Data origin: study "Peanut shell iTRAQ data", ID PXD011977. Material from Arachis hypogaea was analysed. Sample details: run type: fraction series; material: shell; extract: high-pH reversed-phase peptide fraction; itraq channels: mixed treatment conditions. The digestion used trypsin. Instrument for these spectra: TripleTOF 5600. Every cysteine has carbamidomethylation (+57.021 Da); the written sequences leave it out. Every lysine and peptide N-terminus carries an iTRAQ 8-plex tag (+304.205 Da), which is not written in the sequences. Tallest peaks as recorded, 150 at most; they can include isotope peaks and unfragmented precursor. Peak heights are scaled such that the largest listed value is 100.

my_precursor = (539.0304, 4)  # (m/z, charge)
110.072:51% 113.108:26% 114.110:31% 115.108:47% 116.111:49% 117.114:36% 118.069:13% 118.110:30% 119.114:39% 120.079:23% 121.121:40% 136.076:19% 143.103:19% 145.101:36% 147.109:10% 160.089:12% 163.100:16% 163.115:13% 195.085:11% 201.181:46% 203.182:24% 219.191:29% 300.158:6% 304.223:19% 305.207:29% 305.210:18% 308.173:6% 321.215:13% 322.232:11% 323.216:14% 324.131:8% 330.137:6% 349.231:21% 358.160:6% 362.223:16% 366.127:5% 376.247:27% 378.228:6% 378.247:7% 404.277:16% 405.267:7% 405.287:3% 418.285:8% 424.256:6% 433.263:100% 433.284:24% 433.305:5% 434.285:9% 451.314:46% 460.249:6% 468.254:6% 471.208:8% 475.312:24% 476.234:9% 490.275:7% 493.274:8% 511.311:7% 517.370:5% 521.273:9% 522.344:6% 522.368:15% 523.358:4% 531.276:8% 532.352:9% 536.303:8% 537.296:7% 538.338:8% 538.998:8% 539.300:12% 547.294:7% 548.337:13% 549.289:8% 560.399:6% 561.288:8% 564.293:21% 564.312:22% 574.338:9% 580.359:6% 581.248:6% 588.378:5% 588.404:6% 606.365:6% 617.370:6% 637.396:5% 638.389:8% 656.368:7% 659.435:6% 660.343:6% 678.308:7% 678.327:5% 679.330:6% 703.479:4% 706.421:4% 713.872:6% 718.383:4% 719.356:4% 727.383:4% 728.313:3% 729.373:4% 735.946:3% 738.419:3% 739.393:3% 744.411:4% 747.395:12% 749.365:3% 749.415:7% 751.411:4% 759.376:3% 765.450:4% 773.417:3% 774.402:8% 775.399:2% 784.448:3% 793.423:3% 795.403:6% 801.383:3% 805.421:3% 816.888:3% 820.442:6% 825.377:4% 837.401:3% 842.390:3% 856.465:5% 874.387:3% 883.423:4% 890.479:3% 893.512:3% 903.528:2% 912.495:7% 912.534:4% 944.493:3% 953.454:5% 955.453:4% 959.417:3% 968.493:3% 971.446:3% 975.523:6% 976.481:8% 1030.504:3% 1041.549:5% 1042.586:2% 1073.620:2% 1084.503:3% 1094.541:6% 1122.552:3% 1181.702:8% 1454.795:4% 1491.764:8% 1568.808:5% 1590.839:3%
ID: QMPGSLGHEFQDAK (confident, 99%)
Theoretical neutral mass: 2152.1196 Da; Precursor mass error: -12.6 ppm; Intensity explained: 39%; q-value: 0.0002
Identified fragments: 110.072 -> immonium H | 113.108 -> tag reporter | 114.110 -> tag reporter | 115.108 -> tag reporter | 116.111 -> tag reporter | 117.114 -> tag reporter | 118.110 -> tag reporter | 119.114 -> tag reporter | 121.121 -> tag reporter | 305.210 -> cleaved tag | 308.173 -> int. LGH | 324.131 -> int. GHE | 405.267 -> a1 | 433.263 -> b1 | 433.305 -> y1-H2O | 451.314 -> y1 | 521.273 -> y6 2+ | 522.344 -> y2 | 536.303 -> a2 | 547.294 -> b2-NH3 | 564.312 -> b2 | 637.396 -> y3 | 718.383 -> b4 | 747.395 -> y4-H2O | 765.450 -> y4 | 795.403 -> y12 2+ | 805.421 -> b5 | 912.495 -> y5 | 975.523 -> b7 | 1041.549 -> y6 | 1094.541 -> b8-H2O